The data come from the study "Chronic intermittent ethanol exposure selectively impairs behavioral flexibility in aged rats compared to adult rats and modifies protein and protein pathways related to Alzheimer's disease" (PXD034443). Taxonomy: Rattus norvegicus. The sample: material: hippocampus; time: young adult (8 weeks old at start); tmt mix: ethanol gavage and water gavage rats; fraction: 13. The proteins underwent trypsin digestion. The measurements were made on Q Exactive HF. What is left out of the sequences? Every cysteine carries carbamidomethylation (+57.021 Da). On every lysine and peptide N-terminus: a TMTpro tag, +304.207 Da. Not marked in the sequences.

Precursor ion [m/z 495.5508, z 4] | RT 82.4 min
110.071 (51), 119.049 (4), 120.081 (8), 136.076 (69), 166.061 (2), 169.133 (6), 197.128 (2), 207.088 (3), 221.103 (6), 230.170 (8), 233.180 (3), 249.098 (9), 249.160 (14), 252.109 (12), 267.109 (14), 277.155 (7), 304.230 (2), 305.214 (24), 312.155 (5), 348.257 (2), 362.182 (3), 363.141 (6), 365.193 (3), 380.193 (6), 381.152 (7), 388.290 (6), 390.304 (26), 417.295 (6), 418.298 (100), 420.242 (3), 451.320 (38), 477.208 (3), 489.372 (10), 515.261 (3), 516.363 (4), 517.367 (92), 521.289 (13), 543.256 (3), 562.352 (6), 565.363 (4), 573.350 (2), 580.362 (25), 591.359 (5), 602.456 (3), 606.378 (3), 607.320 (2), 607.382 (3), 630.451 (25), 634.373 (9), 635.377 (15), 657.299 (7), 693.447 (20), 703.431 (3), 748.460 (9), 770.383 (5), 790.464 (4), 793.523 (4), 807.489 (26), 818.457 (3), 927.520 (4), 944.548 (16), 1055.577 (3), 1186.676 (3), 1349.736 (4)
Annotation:
451.32 y1 +K
580.36 y2 +E
693.45 y3 +L
807.49 y4 +N
944.55 y5 +H
1186.68 y7 +LE
1349.74 y8 +Y
418.30 b1 +L
517.37 b2 +V
630.45 b3 +I
562.35 y2-H2O
790.46 y4-NH3
927.52 y5-NH3
1055.58 y6-H2O
390.30 a1
489.37 a2
602.46 a3
249.10 internal-EH-H2O
249.16 internal-IY-CO
252.11 internal-HN
267.11 internal-EH
277.16 internal-IY
362.18 internal-LEH-H2O
363.14 internal-EHN-H2O
365.19 internal-HNL
380.19 internal-LEH
381.15 internal-EHN
543.26 internal-YLEH
110.07 immonium H
136.08 immonium Y
305.21 tag ion
Peptide candidates:
1. LVIYLEHNLEK (99%)
Mods: only the fixed ones | Elemental formula: C80[13C]14H153N17[15N]4O24 | Precursor mass error: -0.4 ppm | Matched intensity: 80% | Observed mass: 1978.174 Da